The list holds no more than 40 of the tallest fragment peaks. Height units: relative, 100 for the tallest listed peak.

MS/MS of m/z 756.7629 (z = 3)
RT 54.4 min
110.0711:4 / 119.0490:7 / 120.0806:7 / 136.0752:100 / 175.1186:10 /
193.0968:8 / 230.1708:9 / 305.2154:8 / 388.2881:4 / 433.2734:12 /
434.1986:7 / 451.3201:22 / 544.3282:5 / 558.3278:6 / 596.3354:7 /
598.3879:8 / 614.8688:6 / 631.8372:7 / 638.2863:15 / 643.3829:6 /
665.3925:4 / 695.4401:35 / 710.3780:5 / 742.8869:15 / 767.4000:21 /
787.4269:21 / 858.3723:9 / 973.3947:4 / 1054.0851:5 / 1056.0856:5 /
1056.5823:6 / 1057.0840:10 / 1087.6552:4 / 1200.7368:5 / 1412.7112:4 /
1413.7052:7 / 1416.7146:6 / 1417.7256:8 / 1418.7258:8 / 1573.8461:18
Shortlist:
1) (+304.21)-AQRPSGTIITEDPFK(+304.21)	0.90
Molecular formula: C89[13C]14H168N22[15N]4O30; Calculated mass: 2267.2771 Da; Explained intensity: 31%; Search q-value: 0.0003; From protein: Ubiquitin thioesterase ZRANB1 (ZRANB1, Q9UGI0); Protein's organism: Homo sapiens; Precursor neutral mass: 2267.267 Da
Labelled peaks: 120.0806 immonium F | 305.2154 cleaved tag | 451.3201 y1 | 558.3278 b8^2 | 598.3879 y2 | 614.8688 b9^2 | 643.3829 b3-NH3 | 665.3925 b10^2 | 695.4401 y3 | 787.4269 b12^2 | 1573.8461 b12

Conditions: The sample is from Homo sapiens. Sample details: material: cells. The protein sample was treated with trypsin for digestion. The technique used to fragment the peptides was HCD.